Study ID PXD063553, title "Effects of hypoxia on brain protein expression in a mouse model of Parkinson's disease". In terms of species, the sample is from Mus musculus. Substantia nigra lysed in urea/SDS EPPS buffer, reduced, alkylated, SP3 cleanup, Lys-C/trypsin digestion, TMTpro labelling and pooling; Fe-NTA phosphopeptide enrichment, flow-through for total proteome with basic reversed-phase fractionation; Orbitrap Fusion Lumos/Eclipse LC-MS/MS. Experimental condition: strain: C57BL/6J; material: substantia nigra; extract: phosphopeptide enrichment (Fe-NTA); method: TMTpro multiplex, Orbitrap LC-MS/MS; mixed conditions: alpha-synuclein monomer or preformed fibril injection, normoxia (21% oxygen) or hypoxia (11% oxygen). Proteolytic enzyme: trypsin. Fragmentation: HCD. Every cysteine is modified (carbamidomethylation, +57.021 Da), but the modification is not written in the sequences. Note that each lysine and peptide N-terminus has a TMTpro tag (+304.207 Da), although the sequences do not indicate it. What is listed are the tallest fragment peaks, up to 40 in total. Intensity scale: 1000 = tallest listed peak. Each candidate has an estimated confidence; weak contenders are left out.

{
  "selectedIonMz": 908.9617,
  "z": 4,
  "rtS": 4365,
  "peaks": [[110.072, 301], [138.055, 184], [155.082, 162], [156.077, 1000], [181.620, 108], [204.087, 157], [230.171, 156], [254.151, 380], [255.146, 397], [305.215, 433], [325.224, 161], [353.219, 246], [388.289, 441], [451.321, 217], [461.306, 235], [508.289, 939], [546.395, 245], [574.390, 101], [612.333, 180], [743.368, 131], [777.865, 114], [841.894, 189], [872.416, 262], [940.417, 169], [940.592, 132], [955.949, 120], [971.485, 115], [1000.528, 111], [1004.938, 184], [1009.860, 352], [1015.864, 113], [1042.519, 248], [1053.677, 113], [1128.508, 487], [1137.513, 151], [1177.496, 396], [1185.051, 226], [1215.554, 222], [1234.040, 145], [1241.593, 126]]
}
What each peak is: imm H at 110.072; internal PG at 155.082; y1 at 156.077; internal PGV at 254.151; y2 at 255.146; intact tag at 305.215; internal PGVV at 353.219; y5 at 508.289; internal LK at 546.395; b3 at 612.333; b4 at 743.368; b11-98^2 at 777.865; b12-98^2 at 841.894; b5 at 872.416; b13^2 at 940.417; y6 at 940.592; b14-98^2 at 955.949; b6 at 971.485; b14^2 at 1004.938; b21^3 at 1042.519; y7 at 1053.677; b17-98^2 at 1128.508; b17^2 at 1177.496; b18-98^2 at 1185.051; b8 at 1215.554; b18^2 at 1234.040; b19-98^2 at 1241.593
Leading candidate: GSYMEVEDNRS[Phospho]QVETEDLILKPGVVH
Assignment confidence: 0.99
Modified residues: phosphorylation on S11; Theoretical neutral mass: 3631.8090 Da; Error: +2.4 ppm; Intensity explained: 75%; Bond coverage: 14 of 25; Source protein: Aquaporin-4 (Aqp4, P55088); Protein's organism: Mus musculus; Observed mass: 3631.818 Da; Order not shown by the fragments: G1-Y3, E7-D8, N9-V13, T15-D17, P22-V24